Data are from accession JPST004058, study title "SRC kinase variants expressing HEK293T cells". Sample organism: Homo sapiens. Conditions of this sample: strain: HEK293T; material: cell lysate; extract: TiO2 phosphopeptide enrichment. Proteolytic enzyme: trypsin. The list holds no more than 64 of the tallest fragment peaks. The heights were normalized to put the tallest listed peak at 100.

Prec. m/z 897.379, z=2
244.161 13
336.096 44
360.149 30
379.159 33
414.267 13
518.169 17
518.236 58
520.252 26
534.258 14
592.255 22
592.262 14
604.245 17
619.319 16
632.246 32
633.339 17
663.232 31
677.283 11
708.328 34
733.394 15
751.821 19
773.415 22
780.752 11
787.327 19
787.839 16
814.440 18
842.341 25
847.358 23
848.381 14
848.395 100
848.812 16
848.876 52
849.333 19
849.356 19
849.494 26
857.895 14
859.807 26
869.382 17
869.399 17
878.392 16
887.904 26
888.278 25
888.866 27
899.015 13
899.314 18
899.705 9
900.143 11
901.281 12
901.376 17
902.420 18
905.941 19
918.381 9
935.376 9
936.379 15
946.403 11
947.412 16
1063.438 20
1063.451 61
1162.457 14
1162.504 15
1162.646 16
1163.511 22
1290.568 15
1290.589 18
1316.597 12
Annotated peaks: y2 (244.16), y5 (518.24), y9 (935.38), y10 (1063.45), y11 (1162.50), y12 (1290.57), b3 (336.10), b6 (632.25), b9 (946.40), b6-H3PO4 (534.26), b7-H3PO4 (633.34), b8-NH3 (842.34), a6 (604.25), precursor-H3PO4(2+) (848.40), precursor-NH3(2+) (888.87)
Candidate sequences: {"PAS(ph)PAQVQSSQDGGC(cam)PK": 0.99}
Elemental formula: C69H113N22O30PS | Monoisotopic mass: 1792.7451 Da | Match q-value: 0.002 | Residues the ladder does not order: P1-S3, P4-A5, S10-D12, G13-C15, P16-K17